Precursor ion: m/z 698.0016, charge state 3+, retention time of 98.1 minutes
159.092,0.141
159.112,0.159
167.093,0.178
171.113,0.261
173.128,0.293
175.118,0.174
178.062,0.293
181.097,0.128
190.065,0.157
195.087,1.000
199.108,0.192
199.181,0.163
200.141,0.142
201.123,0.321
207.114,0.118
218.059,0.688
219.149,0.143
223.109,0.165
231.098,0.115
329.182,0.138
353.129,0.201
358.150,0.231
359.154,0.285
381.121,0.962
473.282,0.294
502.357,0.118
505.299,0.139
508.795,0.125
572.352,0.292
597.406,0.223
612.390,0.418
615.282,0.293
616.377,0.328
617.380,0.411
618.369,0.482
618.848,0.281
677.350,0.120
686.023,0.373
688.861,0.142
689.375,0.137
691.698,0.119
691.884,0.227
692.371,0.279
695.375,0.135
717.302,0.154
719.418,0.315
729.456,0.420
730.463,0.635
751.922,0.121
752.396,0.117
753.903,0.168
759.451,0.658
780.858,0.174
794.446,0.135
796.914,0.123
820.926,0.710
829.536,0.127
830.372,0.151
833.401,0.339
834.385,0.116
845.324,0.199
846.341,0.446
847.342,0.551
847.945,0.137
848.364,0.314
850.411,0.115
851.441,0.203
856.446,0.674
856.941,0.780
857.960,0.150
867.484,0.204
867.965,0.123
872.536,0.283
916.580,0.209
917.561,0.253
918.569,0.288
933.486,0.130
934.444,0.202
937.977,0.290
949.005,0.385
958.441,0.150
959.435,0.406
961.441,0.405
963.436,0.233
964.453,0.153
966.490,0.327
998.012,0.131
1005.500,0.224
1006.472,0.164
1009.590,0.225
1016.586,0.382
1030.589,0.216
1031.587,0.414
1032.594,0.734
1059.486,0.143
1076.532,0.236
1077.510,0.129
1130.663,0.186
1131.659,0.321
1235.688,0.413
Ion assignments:
ion	m/z
y1	175.118
y7	759.451
y8	872.536
y9	1009.590
y9++	505.299
y11	1235.688
y12++	691.884
y15++	820.926
y16++	856.446
y17++	937.977
y18++	966.490
b2	218.059
b3	381.121
a2	190.065
a3	353.129
y16++ 13C	856.941
Proposed peptide: C(cam)GYAGSNFPEHIFPALVGR [0.99]
PTMs: carbamidomethylation on C1 | Chemical formula: C95H138N26O26S | Theoretical neutral mass: 2090.9996 Da | Explained intensity: 25% | Bonds covered: 10 of 18 | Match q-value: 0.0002 | Measured neutral mass: 2090.983 Da | Order not shown by the fragments: G5-N7, P9-E10, F13-G18

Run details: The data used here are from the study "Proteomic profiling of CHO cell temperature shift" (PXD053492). The sample was taken from Cricetulus griseus. The digesting enzyme was trypsin. Spectra from Orbitrap Eclipse, fragmentation method HCD.